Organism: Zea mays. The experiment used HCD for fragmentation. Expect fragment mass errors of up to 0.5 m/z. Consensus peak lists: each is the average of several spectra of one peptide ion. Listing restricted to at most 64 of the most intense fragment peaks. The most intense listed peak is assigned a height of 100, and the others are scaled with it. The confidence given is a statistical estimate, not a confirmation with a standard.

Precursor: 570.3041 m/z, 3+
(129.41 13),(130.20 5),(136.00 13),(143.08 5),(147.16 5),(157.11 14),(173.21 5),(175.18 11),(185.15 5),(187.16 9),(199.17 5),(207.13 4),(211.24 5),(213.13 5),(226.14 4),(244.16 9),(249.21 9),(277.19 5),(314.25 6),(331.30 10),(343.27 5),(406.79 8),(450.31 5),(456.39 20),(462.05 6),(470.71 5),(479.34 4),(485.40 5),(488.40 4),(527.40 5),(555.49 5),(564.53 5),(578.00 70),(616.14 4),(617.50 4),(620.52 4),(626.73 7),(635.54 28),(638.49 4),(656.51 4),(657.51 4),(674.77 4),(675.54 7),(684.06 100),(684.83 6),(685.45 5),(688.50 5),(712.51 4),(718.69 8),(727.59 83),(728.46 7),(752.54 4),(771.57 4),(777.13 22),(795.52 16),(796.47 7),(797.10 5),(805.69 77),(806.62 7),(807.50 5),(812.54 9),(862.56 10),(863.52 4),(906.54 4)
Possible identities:
1. VGVSPDTLQPTGPERR (0.99)
Chemical formula: C72H121N23O25
Intensity explained: 63%
Residues the ladder does not order: L8-Q9, P10-E14
Annotation:
(129.41 13) "n/a",(130.20 5) "n/a",(136.00 13) "n/a",(143.08 5) "n/a",(147.16 5) "n/a",(157.11 14) "b2",(173.21 5) "n/a",(175.18 11) "y1",(185.15 5) "n/a",(187.16 9) "n/a",(199.17 5) "n/a",(207.13 4) "n/a",(211.24 5) "n/a",(213.13 5) "n/a",(226.14 4) "n/a",(244.16 9) "n/a",(249.21 9) "n/a",(277.19 5) "n/a",(314.25 6) "n/a",(331.30 10) "y2",(343.27 5) "b4",(406.79 8) "n/a",(450.31 5) "n/a",(456.39 20) "y12^3",(462.05 6) "n/a",(470.71 5) "n/a",(479.34 4) "n/a",(485.40 5) "n/a",(488.40 4) "n/a",(527.40 5) "n/a",(555.49 5) "n/a",(564.53 5) "n/a",(578.00 70) "y10^2",(616.14 4) "n/a",(617.50 4) "n/a",(620.52 4) "n/a",(626.73 7) "n/a",(635.54 28) "y11^2",(638.49 4) "n/a",(656.51 4) "b7",(657.51 4) "n/a",(674.77 4) "n/a",(675.54 7) "n/a",(684.06 100) "y12^2",(684.83 6) "n/a",(685.45 5) "n/a",(688.50 5) "n/a",(712.51 4) "n/a",(718.69 8) "n/a",(727.59 83) "y13^2",(728.46 7) "n/a",(752.54 4) "n/a",(771.57 4) "n/a",(777.13 22) "y14^2",(795.52 16) "y7-NH3",(796.47 7) "y7-NH3 isotope",(797.10 5) "n/a",(805.69 77) "y15^2",(806.62 7) "n/a",(807.50 5) "n/a",(812.54 9) "y7",(862.56 10) "n/a",(863.52 4) "n/a",(906.54 4) "n/a"